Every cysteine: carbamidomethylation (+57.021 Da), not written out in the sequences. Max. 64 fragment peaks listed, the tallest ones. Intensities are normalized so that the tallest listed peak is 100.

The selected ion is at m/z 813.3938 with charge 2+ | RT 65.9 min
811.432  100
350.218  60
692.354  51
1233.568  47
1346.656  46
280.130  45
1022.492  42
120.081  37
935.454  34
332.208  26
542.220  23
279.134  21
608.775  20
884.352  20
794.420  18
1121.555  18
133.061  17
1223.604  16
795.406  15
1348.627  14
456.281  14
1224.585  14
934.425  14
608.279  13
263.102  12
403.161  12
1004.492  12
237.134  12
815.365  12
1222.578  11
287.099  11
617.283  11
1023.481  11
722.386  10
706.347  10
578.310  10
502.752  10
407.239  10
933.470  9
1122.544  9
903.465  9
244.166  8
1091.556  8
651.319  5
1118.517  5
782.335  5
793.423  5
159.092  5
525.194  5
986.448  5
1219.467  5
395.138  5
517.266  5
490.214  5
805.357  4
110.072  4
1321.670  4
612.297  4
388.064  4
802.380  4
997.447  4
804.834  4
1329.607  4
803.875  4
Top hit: HVIPMNPNTNDLFN, secure, 99%
PTMs: none; Theoretical neutral mass: 1624.7668 Da; Precursor mass error: +3.9 ppm; Matched intensity: 46%; Cleavages seen: 8 of 13; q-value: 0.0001; Protein match: Plastin-2 (LCP1, P13796); Location: 142-155; Taxon: Homo sapiens; Neutral mass: 1624.773 Da; Termini: one end was not made by the enzyme
Matched peaks:
mz,ion
350.218,b3
692.354,b6
1233.568,b11
1346.656,b12
280.130,y2
120.081,imm. F
332.208,b3-H2O
542.220,internal PNTND
608.775,b11-NH3²⁺
133.061,y1
934.425,y8
608.279,b11-H2O²⁺
263.102,y2-NH3
1004.492,b9
237.134,b2
617.283,b11²⁺
578.310,b5
502.752,b9²⁺
110.072,imm. H

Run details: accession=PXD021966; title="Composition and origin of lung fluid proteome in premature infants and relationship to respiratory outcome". Species of origin: Homo sapiens. Experimental condition: material: tracheal aspirate; clinical group: intubated premature infant with lung injury. Digestion: trypsin. The peptide ions were fragmented by HCD; the mass spectrometer was Q Exactive.